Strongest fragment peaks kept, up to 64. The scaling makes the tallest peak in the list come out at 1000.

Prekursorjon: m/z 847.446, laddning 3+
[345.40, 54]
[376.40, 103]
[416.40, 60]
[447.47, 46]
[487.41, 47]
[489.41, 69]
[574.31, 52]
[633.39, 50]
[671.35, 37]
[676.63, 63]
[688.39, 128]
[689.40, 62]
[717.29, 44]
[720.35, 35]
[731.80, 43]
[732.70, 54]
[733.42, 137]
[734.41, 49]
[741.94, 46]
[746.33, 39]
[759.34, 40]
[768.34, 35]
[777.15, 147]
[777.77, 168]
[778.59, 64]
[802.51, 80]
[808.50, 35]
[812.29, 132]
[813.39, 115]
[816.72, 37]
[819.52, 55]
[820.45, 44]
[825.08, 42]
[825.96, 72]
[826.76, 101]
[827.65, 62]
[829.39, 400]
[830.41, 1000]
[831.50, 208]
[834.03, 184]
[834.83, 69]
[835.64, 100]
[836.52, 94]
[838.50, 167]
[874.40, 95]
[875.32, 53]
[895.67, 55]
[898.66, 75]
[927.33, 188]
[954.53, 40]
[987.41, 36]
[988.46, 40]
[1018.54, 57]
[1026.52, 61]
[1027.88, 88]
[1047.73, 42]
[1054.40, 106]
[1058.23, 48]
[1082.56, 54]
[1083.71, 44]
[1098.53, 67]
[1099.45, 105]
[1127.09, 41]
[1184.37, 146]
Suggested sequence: (tmt)-EVTEASTGTYTLALWNSAAGLR, fairly high
Calculated monoisotopic mass: 2539.3121 Da; Matched intensity: 26%; Protein match: Vascular endothelial growth factor receptor 3 (FLT4, P35916); Residues: 388-409; Species: Homo sapiens; Precursor neutral mass: 2539.316 Da
Peak assignments:
829.39  b6-NH3
927.33  y18++ or b15++
834.03  b14++
777.77  b13++
688.39  y7 or b4
874.40  y8
1027.88  b17++
416.40  y4
875.32  y8 M+1
574.31  y6
487.41  y5
741.94  b12++
1127.09  b20++
759.34  b5

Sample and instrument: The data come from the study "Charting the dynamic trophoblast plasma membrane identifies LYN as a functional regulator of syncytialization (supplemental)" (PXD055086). The analysed material came from Homo sapiens. Sample conditions: extract: streptavidin enrichment of proximity-biotinylated plasma membrane proteins. The proteins were cleaved with trypsin. Mass spectrometer: Orbitrap Fusion Lumos. Fragmentation method: CID. Fragment masses are of low resolution, good to about 0.5 m/z.